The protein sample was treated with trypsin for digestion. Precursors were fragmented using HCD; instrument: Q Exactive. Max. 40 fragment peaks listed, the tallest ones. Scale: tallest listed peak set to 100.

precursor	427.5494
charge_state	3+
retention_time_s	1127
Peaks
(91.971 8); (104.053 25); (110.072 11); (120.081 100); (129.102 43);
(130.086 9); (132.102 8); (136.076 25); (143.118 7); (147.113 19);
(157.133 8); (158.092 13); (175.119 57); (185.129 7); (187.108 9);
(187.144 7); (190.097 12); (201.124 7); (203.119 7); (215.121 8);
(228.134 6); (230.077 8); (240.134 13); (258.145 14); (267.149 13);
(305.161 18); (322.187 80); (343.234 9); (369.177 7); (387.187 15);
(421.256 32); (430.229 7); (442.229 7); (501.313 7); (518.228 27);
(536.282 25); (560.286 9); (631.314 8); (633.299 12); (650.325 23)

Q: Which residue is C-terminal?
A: Residue: arginine (R).

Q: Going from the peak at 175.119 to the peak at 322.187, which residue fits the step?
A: gap=147.068; residue=phenylalanine (F); residue mass=147.068

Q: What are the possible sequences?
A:
1. KEEMLNDVFR, very high, 99%

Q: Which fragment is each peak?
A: immonium M 104.053; immonium F 120.081; y1-NH3+ 158.092; y1+ 175.119; internal LN 228.134; internal ND 230.077; b2-H2O+ 240.134; b2+ 258.145; y2-NH3+ 305.161; y2+ 322.187; b3-H2O+ 369.177; b3+ 387.187; y3+ 421.256; internal LNDV 442.229; b4+ 518.228; y4+ 536.282; b5+ 631.314; y5-NH3+ 633.299; y5+ 650.325

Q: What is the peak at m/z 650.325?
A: The peak at m/z 650.325 comes from y5+, that is, the last 5 residues (NDVFR), charge 1+.

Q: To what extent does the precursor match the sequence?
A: Against the calculated m/z of 427.5483, the error is +2.6 ppm.

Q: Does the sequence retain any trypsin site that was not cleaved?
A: The count is 1, after K1.